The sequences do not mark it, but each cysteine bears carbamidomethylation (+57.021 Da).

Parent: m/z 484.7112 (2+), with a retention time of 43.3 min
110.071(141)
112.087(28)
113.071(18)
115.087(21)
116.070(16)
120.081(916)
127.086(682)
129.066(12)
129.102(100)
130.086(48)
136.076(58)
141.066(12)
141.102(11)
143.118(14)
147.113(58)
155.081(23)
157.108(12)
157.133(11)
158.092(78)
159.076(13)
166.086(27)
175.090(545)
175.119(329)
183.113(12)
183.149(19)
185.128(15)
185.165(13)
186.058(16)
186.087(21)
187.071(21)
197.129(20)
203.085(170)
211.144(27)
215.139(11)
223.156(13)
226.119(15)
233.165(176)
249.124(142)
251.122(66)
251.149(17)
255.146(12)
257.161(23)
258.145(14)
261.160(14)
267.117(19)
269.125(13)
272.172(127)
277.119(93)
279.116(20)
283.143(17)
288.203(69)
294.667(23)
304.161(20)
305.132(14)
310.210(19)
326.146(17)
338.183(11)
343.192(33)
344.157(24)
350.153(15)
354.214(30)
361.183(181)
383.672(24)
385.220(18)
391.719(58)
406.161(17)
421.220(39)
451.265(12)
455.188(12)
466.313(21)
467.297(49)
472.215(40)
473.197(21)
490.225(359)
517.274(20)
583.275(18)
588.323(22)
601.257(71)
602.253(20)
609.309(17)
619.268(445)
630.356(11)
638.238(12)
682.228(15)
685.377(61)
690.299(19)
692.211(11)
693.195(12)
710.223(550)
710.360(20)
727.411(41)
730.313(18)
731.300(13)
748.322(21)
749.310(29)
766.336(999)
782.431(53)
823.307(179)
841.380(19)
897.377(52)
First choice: AMFEEGER, probability 0.99
Molecular formula: C40H61N11O15S; Intensity explained: 58%; Bond coverage: 7 of 7; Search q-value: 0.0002; From protein: Aminotransferase (GQ588_13680, A0A857DNL7); Precursor neutral mass: 967.408 Da
Assigned peaks:
y(6)	766.336
F immonium	120.081
a(2)	175.090
y(5)	619.268
y(4)	490.225
y(1)	175.119
y(3)	361.183
b(2)	203.085
int(FE-CO)	249.124
int(FE)	277.119
y(1)-NH3	158.092
y(5)-H2O	601.257
int(MF-CO)	251.122
y(7)	897.377
y(4)-H2O	472.215
y(6)-NH3	749.310
R-NH3 immonium	112.087
y(6)^2	383.672
y(3)-NH3	344.157
y(4)-NH3	473.197
int(EG)	187.071
y(6)-H2O	748.322
int(MF)	279.116
y(2)	304.161
int(FEE)	406.161
b(3)	350.153
int(EG-CO)	159.076
y(1)-H2O	157.108

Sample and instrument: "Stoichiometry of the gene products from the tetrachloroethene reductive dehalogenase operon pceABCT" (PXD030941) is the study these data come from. The biological material was derived from Dehalobacter restrictus. Protein digestion was performed with trypsin. Recorded with HCD fragmentation (instrument: Orbitrap Exploris 480).